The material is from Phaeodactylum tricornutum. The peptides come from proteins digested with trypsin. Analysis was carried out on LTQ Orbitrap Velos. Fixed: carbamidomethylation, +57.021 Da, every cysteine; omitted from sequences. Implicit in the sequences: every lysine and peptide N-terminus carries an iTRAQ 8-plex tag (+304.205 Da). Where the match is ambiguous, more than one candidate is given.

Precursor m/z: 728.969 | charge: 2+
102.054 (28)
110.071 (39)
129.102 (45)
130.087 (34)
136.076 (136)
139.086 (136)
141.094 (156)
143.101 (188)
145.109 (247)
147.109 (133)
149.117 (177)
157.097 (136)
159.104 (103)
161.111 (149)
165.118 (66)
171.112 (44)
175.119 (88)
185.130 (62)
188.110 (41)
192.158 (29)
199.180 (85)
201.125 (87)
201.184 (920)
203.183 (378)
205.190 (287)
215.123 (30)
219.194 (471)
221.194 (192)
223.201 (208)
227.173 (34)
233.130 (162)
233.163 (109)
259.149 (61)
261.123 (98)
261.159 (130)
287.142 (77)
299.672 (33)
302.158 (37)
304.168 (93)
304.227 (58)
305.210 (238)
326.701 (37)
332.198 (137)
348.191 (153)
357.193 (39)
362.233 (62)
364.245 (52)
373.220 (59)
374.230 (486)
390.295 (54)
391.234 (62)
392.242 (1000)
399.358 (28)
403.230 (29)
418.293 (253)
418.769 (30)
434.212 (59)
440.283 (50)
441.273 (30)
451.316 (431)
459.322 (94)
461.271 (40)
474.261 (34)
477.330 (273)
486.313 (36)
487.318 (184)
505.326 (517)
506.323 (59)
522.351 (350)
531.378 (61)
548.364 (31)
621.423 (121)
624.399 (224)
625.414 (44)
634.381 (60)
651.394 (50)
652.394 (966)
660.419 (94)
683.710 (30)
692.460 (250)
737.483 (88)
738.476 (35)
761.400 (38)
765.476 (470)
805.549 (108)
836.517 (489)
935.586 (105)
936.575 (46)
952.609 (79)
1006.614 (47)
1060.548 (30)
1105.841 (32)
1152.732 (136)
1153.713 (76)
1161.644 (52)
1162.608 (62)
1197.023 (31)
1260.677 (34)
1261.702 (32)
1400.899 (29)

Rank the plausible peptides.
SIFIAVAK
Estimated confidence: 0.99

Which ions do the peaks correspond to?
  305.210 cleaved tag
  332.198 internal FIA
  364.245 a(1)
  392.242 b(1)
  451.316 y(1)
  477.330 a(2)
  487.318 b(2)-18
  505.326 b(2)
  522.351 y(2)
  621.423 y(3)
  624.399 a(3)
  634.381 b(3)-18
  652.394 b(3)
  692.460 y(4)
  737.483 a(4)
  765.476 b(4)
  805.549 y(5)
  836.517 b(5)
  935.586 b(6)
  952.609 y(6)
  1006.614 b(7)

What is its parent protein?
V-type proton ATPase subunit C (PHATRDRAFT_55482, B7FTS7), residues 207 to 214.

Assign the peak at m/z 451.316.
The identity of the m/z 451.316 peak is y(1): the last residue (K), charge 1+.

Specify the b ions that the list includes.
b1, b2, b3, b4, b5, b6 and b7.

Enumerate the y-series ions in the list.
y1, y2, y3, y4, y5 and y6.